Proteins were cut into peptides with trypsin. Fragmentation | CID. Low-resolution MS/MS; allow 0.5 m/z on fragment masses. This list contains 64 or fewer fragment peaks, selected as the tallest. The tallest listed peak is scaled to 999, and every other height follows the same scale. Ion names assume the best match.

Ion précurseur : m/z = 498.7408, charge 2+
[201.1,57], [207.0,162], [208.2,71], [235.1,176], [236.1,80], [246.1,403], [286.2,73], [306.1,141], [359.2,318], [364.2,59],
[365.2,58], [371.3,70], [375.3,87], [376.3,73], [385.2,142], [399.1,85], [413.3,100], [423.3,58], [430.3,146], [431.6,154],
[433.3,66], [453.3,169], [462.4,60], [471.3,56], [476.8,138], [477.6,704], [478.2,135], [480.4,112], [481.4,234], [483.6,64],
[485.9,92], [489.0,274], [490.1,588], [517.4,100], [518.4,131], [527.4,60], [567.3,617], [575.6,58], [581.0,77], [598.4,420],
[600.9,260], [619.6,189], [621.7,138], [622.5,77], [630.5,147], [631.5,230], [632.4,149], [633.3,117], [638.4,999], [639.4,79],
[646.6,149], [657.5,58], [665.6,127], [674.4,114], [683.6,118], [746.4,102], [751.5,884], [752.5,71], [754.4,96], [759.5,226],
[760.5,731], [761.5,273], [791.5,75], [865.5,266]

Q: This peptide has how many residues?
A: A total of 8 residues.

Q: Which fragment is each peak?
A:
* 246.1 = b2
* 306.1 = y2
* 359.2 = b3
* 413.3 = b4-NH3
* 430.3 = b4
* 433.3 = y7^2+
* 453.3 = y3
* 490.1 = p-H2O^2+
* 527.4 = b5-NH3
* 567.3 = y4
* 638.4 = y5
* 639.4 = y5 13C
* 674.4 = b6-NH3
* 751.5 = y6
* 752.5 = y6 13C
* 865.5 = y7

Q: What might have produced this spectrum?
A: MNLANFMR
Certainty: very strong, 99%
Alternative assignments: n/a

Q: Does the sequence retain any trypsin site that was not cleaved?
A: No, none.

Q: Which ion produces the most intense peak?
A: The annotation at m/z 638.4 is y5, which stands for the last 5 residues (ANFMR), charge 1+.